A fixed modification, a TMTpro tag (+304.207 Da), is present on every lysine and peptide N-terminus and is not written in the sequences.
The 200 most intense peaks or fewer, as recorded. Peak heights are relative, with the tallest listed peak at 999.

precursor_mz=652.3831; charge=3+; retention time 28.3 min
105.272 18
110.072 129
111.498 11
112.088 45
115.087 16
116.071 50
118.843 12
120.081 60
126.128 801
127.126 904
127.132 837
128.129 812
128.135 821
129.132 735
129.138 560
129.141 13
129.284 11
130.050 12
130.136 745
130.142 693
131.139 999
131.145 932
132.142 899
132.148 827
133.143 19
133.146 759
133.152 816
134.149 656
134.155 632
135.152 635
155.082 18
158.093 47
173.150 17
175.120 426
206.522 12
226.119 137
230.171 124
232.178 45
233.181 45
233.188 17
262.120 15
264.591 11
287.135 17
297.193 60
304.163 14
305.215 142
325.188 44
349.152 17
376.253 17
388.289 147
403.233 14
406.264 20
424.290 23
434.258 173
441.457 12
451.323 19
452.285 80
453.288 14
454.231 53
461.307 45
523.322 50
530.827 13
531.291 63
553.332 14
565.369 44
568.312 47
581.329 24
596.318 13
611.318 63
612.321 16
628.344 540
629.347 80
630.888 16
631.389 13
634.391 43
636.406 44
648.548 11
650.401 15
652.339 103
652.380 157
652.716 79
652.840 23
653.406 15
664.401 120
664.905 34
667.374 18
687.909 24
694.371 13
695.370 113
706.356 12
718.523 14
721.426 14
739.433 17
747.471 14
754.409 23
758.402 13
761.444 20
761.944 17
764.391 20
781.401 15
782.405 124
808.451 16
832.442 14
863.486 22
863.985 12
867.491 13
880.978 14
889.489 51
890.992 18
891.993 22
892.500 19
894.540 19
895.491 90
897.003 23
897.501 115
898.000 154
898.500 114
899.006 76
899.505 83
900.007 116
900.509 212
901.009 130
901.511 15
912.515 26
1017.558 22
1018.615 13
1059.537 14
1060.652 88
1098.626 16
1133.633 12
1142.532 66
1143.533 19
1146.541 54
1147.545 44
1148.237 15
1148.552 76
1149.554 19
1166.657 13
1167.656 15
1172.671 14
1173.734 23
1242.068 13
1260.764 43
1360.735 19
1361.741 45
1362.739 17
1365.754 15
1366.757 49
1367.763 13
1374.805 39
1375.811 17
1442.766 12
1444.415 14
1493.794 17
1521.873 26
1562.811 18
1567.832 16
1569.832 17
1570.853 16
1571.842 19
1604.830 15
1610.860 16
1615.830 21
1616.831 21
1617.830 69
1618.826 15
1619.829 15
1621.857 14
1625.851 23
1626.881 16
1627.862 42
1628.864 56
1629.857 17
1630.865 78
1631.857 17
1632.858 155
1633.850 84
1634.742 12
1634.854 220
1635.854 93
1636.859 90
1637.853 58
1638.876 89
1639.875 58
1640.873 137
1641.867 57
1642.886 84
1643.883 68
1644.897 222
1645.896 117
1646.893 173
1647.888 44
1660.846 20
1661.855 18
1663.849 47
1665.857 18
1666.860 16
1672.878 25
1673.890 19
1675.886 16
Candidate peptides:
1. EFNSIKPGAVER (confidence 0.99)
PTMs: only the fixed ones
Molecular formula: C75[13C]14H145N19[15N]4O25
Theoretical neutral mass: 1954.1133 Da
Precursor error: +7.2 ppm
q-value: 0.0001
Precursor neutral mass: 1954.127 Da
Fragment matches: 131.14 [reporter] | 131.15 [reporter] | 127.13 [reporter] | 132.14 [reporter] | 127.13 [reporter] | 132.15 [reporter] | 128.14 [reporter] | 133.15 [reporter] | 128.13 [reporter] | 126.13 [reporter] | 133.15 [reporter] | 130.14 [reporter] | 129.13 [reporter] | 130.14 [reporter] | 134.15 [reporter] | 135.15 [reporter] | 134.16 [reporter] | 129.14 [reporter] | 628.34 [y6] | 175.12 [y1] | 434.26 [b1] | 652.38 [parent^3] | 305.22 [cleaved tag] | 226.12 [int. PGA] | 782.41 [b4] | 664.40 [b6^2] | 695.37 [b3] | 895.49 [b5] | 1060.65 [y7] | 629.35 [y6 M+1] | 652.72 [parent^3 M+1] | 531.29 [y5] | 611.32 [y6-NH3] | 120.08 [imm. F] | 454.23 [int. PGAVE] | 158.09 [y1-NH3] | 112.09 [imm. R-NH3] | 325.19 [int. PGAV] | 1260.76 [y9] | 1374.81 [y10] | 664.91 [b6^2 M+1] | 1521.87 [y11] | 581.33 [b2] | 687.91 [y10^2] | 754.41 [a4] | 1173.73 [y8] | 764.39 [b4-H2O] | 406.26 [a1] | 761.44 [y11^2] | 133.14 [reporter] | 667.37 [a3] | 349.15 [int. FNS] | 1375.81 [y10 M+1] | 287.14 [y2-NH3] | 761.94 [y11^2 M+1] | 630.89 [y9^2] | 612.32 [y6-NH3 M+1] | 747.47 [int. NSIK] | 403.23 [y3] | 304.16 [y2] | 553.33 [a2] | 129.14 [reporter] | 867.49 [a5] | 530.83 [y7^2] | 631.39 [y9^2 M+1]

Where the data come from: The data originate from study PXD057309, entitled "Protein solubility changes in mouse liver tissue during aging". Species of origin: Mus musculus. The peptides come from proteins digested with trypsin. How were the spectra acquired? On Orbitrap Exploris 480, using HCD.